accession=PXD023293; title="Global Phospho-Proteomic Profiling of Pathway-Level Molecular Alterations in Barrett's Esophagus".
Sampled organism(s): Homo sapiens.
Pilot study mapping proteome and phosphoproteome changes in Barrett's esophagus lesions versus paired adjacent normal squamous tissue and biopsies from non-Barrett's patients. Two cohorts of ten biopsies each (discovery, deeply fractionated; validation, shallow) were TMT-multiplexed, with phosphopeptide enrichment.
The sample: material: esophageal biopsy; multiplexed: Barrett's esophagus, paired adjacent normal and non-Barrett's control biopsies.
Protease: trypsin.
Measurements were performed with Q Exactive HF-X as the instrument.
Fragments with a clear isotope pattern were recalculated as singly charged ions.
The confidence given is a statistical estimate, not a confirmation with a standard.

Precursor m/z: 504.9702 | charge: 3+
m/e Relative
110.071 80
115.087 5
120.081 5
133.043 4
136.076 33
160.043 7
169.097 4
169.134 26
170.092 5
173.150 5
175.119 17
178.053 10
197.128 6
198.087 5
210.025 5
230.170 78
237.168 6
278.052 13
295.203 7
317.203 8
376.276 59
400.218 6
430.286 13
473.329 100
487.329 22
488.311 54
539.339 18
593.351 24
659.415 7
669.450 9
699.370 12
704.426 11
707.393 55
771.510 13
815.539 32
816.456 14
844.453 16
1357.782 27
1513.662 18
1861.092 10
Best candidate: (+229.16)-SLYNHPVPK(+229.16)
ID confidence: 0.99
Monoisotopic mass: 1511.8866 Da; Precursor mass error: +1.4 ppm; Matched intensity: 62%; Bond coverage: 7 of 8; Protein: DENN domain-containing protein 1B (DENND1B, Q6P3S1); Protein positions: 132-140; Protein's organism: Homo sapiens; Precursor neutral mass: 1511.889 Da; Order not shown by the fragments: P6-V7
Fragment assignments: {"immonium H": 110.071, "immonium Y": 136.076, "internal PV-28": 169.134, "internal PV": 197.128, "tag ion": 230.170, "y2^2": 237.168, "b1": 317.203, "y1": 376.276, "b2": 430.286, "y2": 473.329, "b3": 593.351, "y4": 669.450, "b4": 707.393, "a5": 816.456, "b5": 844.453}